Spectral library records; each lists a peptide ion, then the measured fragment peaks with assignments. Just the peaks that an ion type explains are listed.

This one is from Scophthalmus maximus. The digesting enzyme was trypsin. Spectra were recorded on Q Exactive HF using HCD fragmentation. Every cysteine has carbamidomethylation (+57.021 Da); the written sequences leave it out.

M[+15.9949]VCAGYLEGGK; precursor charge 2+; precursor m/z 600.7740
129.102|16% [y1-H2O]; 130.086|7% [y1-NH3]; 133.042|8% [immonium C(cam)];
136.076|7% [immonium Y]; 147.113|12% [y1]; 183.113|5% [b2-CH4SO];
204.135|6% [y2]; 219.116|100% [a2]; 247.111|23% [b2];
261.155|23% [y3]; 289.096|4% [int CAG]; 343.144|4% [b3-CH4SO];
372.189|5% [y4-H2O]; 390.199|16% [y4]; 407.143|14% [b3];
452.159|4% [int CAGY]; 477.722|7% [y9++]; 503.284|14% [y5];
568.774|21% [precursor-CH4SO++]; 666.350|8% [y6]; 723.367|40% [y7];
794.403|41% [y8]; 937.416|8% [y9-NH3]; 954.434|83% [y9];
1053.503|6% [y10]
Confidence: 99%